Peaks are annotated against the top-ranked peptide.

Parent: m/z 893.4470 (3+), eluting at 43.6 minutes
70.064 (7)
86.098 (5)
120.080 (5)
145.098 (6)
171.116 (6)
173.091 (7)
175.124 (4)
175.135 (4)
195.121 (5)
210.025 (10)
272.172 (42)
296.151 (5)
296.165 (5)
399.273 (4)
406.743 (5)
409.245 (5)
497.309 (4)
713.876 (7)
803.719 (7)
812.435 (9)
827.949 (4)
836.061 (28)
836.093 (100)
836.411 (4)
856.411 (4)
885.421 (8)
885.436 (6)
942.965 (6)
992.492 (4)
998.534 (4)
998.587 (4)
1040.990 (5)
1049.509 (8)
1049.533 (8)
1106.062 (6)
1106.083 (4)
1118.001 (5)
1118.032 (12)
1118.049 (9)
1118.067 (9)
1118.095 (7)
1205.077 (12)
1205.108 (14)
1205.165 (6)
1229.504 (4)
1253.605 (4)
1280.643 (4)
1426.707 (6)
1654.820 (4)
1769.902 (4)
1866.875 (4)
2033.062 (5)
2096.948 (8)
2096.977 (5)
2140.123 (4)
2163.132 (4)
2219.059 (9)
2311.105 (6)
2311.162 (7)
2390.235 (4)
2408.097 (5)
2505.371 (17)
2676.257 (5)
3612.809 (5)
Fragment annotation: 272.17 is y2, 406.74 is y7^2+, 998.53 is y9, 1426.71 is y13, 713.88 is y13^2+, 1654.82 is y15, 885.44 is y16^2+, 942.97 is y17^2+, 992.49 is y18^2+, 1049.51 is y19^2+, 1106.06 is y20^2+, 1205.11 is y22^2+, 1253.61 is y23^2+, 836.09 is y23^3+, 173.09 is b2, 1866.88 is b18, 1280.64 is y12-NH3, 1040.99 is y19-NH3^2+, 145.10 is a2, 409.25 is internal PPTI, 70.06 is imm. P, 86.10 is imm. L/I
Leading candidate: TAPPTINVDDLDEAVEADVVRGEPR (99%)
Chemical formula: C113H184N32O43
Calculated monoisotopic mass: 2677.3195 Da
Precursor error: -0.1 ppm
Cleavages seen: 12 of 24
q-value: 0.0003
Observed mass: 2677.319 Da
Order not shown by the fragments: T1-A2, P4-T5, L11-D12, E13-E16, A17-D18, V19-E23, P24-R25

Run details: The sample was obtained from Streptomyces globisporus. The protein sample was treated with trypsin for digestion. Measured on TripleTOF 5600.